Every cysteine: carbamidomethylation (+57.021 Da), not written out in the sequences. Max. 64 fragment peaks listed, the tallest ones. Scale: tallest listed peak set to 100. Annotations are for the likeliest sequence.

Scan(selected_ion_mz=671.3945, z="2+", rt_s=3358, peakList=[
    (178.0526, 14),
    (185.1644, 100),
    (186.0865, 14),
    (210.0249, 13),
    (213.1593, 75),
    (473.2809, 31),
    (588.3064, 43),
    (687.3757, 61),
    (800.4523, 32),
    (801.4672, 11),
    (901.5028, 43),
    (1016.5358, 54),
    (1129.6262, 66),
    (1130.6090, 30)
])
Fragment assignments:
a2	185.16
b2	213.16
y11	1129.63
y7	687.38
y10	1016.54
y6	588.31
y9	901.50
y8	800.45
y5	473.28
Best match: LVLDTLVDAGVAR, probability 90%
Mods: none | Molecular formula: C59H104N16O19 | Theoretical neutral mass: 1340.7664 Da | Cleavages seen: 7 of 12 | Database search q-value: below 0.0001 | Organism: Amycolatopsis mediterranei

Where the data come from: The analysed material came from Amycolatopsis mediterranei S699. Experimental condition: material: cells. Protein digestion was performed with trypsin. Instrument | Q Exactive.